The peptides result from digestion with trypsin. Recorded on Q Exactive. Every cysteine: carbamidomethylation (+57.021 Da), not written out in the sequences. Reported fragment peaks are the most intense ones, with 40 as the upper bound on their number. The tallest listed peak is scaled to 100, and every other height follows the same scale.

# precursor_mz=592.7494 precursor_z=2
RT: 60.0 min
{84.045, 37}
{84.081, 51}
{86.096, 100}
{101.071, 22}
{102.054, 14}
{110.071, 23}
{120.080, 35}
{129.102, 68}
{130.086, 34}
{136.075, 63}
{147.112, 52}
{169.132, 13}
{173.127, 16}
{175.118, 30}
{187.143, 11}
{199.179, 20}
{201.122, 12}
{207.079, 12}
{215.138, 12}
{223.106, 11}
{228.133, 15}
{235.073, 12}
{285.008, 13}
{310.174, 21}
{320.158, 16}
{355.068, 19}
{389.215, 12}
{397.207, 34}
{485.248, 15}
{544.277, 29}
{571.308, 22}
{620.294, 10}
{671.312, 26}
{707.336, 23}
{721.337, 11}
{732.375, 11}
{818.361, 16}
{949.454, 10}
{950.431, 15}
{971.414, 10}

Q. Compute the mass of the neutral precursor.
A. Neutral mass = 2 × (m/z − 1.00728) = 1183.484 Da.

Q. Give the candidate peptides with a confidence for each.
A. {"M(+15.99)SDQYFSYK": "near certain, 99%"}

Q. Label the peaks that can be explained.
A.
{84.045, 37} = Imm-Q-NH3
{84.081, 51} = Imm-K-NH3
{86.096, 100} = ?
{101.071, 22} = Imm-Q
{102.054, 14} = ?
{110.071, 23} = ?
{120.080, 35} = Imm-F
{129.102, 68} = y1-H2O
{130.086, 34} = y1-NH3
{136.075, 63} = Imm-Y
{147.112, 52} = y1
{169.132, 13} = ?
{173.127, 16} = ?
{175.118, 30} = ?
{187.143, 11} = ?
{199.179, 20} = ?
{201.122, 12} = ?
{207.079, 12} = a2
{215.138, 12} = ?
{223.106, 11} = ?
{228.133, 15} = ?
{235.073, 12} = b2
{285.008, 13} = ?
{310.174, 21} = y2
{320.158, 16} = ?
{355.068, 19} = ?
{389.215, 12} = ?
{397.207, 34} = y3
{485.248, 15} = ?
{544.277, 29} = y4
{571.308, 22} = ?
{620.294, 10} = ?
{671.312, 26} = ?
{707.336, 23} = y5
{721.337, 11} = ?
{732.375, 11} = ?
{818.361, 16} = y6-NH3
{949.454, 10} = ?
{950.431, 15} = y7
{971.414, 10} = ?

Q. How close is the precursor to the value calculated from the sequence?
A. Error in ppm: -1.1 (calculated m/z 592.7501).

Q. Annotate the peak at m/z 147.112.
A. Ion: y1. m/z: 147.112. Corresponds to the last residue (K), charge 1+.